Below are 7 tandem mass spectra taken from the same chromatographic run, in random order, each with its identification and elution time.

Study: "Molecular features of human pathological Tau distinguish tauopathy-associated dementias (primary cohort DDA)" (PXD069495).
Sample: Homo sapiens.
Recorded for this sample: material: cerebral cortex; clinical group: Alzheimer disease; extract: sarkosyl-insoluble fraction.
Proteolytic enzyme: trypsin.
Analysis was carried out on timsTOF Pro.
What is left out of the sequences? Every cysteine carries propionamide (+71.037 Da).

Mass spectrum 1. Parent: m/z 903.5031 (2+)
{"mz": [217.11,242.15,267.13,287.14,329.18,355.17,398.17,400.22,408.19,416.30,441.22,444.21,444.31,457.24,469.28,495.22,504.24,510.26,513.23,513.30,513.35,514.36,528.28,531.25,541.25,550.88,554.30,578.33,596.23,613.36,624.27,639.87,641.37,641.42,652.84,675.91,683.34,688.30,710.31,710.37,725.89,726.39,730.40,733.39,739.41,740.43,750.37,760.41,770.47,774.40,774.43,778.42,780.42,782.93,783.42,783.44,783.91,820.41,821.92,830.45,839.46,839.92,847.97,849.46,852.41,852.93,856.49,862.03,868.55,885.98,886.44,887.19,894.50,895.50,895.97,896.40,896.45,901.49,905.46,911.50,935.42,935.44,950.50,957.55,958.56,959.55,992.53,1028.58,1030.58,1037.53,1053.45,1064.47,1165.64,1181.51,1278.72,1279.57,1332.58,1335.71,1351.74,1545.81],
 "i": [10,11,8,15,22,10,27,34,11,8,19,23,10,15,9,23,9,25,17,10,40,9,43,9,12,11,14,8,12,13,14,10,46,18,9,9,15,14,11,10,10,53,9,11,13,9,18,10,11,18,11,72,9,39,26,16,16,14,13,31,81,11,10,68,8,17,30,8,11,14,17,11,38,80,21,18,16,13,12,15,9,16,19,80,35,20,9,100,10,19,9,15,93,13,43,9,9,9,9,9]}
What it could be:
  LQSQALHATSQQPLRK | very strong, 99%
Annotation: 416.30 = y3, 513.35 = y4, 641.42 = y5, 856.49 = y7, 957.55 = y8, 1028.58 = y9, 1165.64 = y10, 1278.72 = y11, 639.87 = y11(2+), 739.41 = y13(2+), 782.93 = y14(2+), 242.15 = b2, 329.18 = b3, 457.24 = b4, 528.28 = b5, 641.37 = b6, 778.42 = b7, 849.46 = b8, 950.50 = b9, 1037.53 = b10, 830.45 = b15(2+), 839.46 = y7-NH3, 730.40 = y13-H2O(2+), 774.43 = y14-NH3(2+), 510.26 = b5-H2O, 760.41 = b7-H2O, 821.92 = b15-NH3(2+), 613.36 = a6, 894.50 = parent-H2O(2+), 400.22 = SQAL internal
Retention time: 45.4 min

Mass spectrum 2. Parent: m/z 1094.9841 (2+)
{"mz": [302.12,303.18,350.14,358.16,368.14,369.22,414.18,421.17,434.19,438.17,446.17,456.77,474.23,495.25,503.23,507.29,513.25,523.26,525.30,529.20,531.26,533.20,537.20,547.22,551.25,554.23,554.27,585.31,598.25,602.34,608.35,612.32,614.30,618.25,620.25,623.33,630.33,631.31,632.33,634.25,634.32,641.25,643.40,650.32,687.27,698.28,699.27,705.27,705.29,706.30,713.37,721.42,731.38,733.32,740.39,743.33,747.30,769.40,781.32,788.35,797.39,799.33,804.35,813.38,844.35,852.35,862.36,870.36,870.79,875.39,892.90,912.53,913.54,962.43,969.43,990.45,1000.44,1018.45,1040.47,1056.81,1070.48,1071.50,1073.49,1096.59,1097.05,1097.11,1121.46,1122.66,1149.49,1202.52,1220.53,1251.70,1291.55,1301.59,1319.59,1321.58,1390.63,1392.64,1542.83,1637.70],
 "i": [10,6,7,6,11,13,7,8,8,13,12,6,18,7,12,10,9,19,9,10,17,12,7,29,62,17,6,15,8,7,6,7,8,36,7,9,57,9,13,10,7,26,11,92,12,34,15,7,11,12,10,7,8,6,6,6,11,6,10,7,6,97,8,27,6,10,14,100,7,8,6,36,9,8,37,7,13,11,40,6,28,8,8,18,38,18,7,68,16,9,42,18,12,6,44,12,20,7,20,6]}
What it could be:
  VSCLGVTDDGMAVATGSWDSF | very strong, 99%
Annotation: 368.14 = y3, 554.23 = y4, 641.25 = y5, 698.28 = y6, 799.33 = y7, 870.36 = y8, 969.43 = y9, 1040.47 = y10, 474.23 = b4, 531.26 = b5, 630.33 = b6, 731.38 = b7, 1018.45 = b10, 1149.49 = b11, 1220.53 = b12, 1319.59 = b13, 1390.63 = b14, 350.14 = y3-H2O, 781.32 = y7-H2O, 852.35 = y8-H2O, 513.25 = b5-H2O, 612.32 = b6-H2O, 713.37 = b7-H2O, 1000.44 = b10-H2O, 1202.52 = b12-H2O, 1301.59 = b13-H2O, 990.45 = a10, 446.17 = GSWD internal
Retention time: 95.5 min

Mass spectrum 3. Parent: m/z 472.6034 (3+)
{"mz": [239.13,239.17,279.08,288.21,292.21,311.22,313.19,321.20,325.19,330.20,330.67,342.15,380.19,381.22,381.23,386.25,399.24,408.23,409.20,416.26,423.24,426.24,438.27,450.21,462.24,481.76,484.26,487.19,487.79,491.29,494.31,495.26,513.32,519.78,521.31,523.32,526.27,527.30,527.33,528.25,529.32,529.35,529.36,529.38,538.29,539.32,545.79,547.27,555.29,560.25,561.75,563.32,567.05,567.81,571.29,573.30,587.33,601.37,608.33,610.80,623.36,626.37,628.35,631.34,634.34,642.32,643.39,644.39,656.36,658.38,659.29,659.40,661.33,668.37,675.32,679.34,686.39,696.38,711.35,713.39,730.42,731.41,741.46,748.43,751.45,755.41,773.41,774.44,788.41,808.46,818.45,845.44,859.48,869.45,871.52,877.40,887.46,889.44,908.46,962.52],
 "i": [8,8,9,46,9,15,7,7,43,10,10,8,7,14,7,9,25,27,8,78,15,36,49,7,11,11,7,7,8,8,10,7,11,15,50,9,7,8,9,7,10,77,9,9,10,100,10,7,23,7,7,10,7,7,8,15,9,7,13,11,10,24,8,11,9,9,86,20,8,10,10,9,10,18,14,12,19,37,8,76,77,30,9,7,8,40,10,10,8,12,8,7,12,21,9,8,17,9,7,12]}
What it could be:
  IPVQTFSNLQIR | very strong, 98%
Annotation: 288.21 = y2, 416.26 = y3, 529.35 = y4, 643.39 = y5, 730.42 = y6, 438.27 = b4, 539.32 = b5, 686.39 = b6, 773.41 = b7, 887.46 = b8, 399.24 = y3-NH3, 626.37 = y5-NH3, 713.39 = y6-NH3, 859.48 = y7-H2O, 521.31 = b5-H2O, 668.37 = b6-H2O, 755.41 = b7-H2O, 869.45 = b8-H2O, 325.19 = PVQ internal, 462.24 = FSNL internal, 573.30 = PVQTF internal
Retention time: 64.9 min

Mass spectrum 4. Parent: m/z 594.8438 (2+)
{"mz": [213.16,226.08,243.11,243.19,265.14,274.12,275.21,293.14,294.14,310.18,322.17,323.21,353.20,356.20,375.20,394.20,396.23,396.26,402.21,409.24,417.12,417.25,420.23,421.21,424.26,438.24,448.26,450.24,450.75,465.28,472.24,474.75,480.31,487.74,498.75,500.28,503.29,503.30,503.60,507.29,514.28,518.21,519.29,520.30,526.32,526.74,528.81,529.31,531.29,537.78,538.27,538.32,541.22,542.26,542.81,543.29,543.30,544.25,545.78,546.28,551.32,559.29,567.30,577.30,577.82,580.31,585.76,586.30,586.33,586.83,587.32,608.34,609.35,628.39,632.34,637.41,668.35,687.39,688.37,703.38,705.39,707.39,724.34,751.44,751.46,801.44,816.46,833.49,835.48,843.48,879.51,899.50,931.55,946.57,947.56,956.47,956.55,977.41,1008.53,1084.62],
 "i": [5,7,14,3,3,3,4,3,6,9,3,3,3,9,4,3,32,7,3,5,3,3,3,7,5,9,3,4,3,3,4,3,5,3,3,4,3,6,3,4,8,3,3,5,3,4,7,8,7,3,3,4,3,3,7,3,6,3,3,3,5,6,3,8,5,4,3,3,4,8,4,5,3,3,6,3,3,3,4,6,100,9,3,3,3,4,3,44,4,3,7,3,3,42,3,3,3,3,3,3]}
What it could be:
  NQLKPGLQYK | very strong, 99%
Annotation: 310.18 = y2, 438.24 = y3, 551.32 = y4, 608.34 = y5, 705.39 = y6, 353.20 = y6(2+), 833.49 = y7, 417.25 = y7(2+), 946.57 = y8, 243.11 = b2, 356.20 = b3, 751.44 = b7, 879.51 = b8, 293.14 = y2-NH3, 420.23 = y3-H2O, 421.21 = y3-NH3, 688.37 = y6-NH3, 816.46 = y7-NH3, 465.28 = y8-NH3(2+), 529.31 = y9-NH3(2+), 226.08 = b2-NH3, 586.33 = parent-NH3(2+), 396.23 = PGLQ internal, 396.26 = LKPG internal, 559.29 = PGLQY internal
Retention time: 22.3 min

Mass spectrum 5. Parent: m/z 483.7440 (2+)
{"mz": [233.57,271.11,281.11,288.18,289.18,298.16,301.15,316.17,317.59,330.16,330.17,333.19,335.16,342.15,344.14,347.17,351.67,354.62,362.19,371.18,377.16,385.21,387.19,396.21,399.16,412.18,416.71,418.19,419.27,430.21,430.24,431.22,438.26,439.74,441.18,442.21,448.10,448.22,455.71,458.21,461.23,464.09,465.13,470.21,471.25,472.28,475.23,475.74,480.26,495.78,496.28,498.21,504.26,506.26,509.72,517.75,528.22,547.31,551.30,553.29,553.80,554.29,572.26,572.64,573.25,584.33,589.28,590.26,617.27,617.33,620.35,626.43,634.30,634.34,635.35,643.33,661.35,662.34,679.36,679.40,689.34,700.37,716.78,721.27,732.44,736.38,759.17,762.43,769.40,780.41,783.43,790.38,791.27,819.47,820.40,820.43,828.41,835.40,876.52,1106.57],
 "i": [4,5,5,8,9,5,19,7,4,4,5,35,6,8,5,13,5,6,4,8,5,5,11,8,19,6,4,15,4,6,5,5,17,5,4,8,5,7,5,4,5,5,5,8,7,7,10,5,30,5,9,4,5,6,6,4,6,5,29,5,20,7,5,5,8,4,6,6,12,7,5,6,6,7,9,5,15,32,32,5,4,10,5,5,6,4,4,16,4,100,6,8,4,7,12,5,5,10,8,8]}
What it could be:
  WTQAFWK | very strong, 99%
Annotation: 333.19 = y2, 480.26 = y3, 551.30 = y4, 679.36 = y5, 780.41 = y6, 634.30 = b5, 316.17 = y2-NH3, 662.34 = y5-NH3, 399.16 = b3-NH3, 617.27 = b5-NH3, 475.23 = parent-NH3(2+), 347.17 = QAF internal, 448.22 = TQAF internal
Retention time: 68.7 min

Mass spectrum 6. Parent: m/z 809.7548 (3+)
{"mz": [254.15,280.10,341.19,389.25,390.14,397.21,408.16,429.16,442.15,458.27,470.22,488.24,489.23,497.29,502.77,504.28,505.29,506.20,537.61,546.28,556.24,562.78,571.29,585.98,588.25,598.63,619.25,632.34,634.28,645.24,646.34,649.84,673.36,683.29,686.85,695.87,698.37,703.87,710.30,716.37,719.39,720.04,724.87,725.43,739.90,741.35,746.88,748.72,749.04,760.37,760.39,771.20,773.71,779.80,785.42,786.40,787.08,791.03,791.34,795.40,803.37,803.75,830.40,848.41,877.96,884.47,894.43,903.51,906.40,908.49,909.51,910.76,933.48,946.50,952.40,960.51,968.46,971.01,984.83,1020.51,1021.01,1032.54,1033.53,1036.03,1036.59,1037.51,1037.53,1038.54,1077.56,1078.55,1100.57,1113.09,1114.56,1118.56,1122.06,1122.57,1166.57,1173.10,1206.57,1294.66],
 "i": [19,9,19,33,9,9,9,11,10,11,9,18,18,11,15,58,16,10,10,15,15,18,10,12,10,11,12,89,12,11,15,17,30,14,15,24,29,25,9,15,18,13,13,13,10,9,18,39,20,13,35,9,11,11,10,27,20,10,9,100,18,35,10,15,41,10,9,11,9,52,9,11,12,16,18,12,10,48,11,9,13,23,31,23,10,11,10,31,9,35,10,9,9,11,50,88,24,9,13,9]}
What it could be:
  ALSSEGKPYVTKEELYQN(deam)LTR | very strong, 98%
Annotation: 389.25 = y3, 504.28 = y4, 632.34 = y5, 795.40 = y6, 908.49 = y7, 1037.53 = y8, 1166.57 = y9, 1294.66 = y10, 698.37 = y11(2+), 877.96 = y14(2+), 1078.55 = y18(2+), 1122.06 = y19(2+), 673.36 = b7, 933.48 = b9, 1032.54 = b10, 695.87 = b13(2+), 760.39 = b14(2+), 1020.51 = y8-NH3, 254.15 = b3-H2O, 341.19 = b4-H2O, 470.22 = b5-H2O, 686.85 = b13-H2O(2+), 1118.56 = b20-NH3(2+), 803.75 = parent-H2O(3+), 1122.57 = y19(2+) iso1
Retention time: 50.3 min

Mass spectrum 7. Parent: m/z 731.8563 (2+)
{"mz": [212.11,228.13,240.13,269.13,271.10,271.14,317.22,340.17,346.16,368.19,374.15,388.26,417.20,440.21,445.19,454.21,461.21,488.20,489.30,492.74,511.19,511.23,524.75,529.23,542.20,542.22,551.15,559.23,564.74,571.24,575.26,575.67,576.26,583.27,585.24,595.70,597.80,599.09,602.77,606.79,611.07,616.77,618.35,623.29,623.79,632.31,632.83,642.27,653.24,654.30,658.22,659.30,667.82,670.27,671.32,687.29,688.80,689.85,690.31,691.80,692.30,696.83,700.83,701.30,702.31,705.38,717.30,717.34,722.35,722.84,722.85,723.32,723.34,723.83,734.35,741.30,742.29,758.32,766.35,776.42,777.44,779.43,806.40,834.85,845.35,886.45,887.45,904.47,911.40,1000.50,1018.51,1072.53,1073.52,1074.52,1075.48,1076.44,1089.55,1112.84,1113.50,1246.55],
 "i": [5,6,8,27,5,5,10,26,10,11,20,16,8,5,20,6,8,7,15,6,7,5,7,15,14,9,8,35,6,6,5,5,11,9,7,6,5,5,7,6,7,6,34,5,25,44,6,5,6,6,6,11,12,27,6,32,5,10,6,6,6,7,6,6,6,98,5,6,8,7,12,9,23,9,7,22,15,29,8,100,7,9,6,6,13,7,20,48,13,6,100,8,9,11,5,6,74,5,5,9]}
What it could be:
  AGACANQASETAVAK | very strong, 99%
Annotation: 317.22 = y3, 388.26 = y4, 489.30 = y5, 618.35 = y6, 705.38 = y7, 776.42 = y8, 904.47 = y9, 1018.51 = y10, 1089.55 = y11, 632.31 = y12(2+), 667.82 = y13(2+), 374.15 = b4, 445.19 = b5, 559.23 = b6, 687.29 = b7, 758.32 = b8, 845.35 = b9, 886.45 = y9-H2O, 887.45 = y9-NH3, 1000.50 = y10-H2O, 1072.53 = y11-NH3, 1246.55 = y12-NH3, 623.29 = y12-H2O(2+), 623.79 = y12-NH3(2+), 659.30 = y13-NH3(2+), 542.20 = b6-NH3, 670.27 = b7-NH3, 741.30 = b8-NH3, 346.16 = a4, 417.20 = a5, 722.85 = parent-H2O(2+), 723.34 = parent-NH3(2+), 488.20 = CANQ internal
Retention time: 16.8 min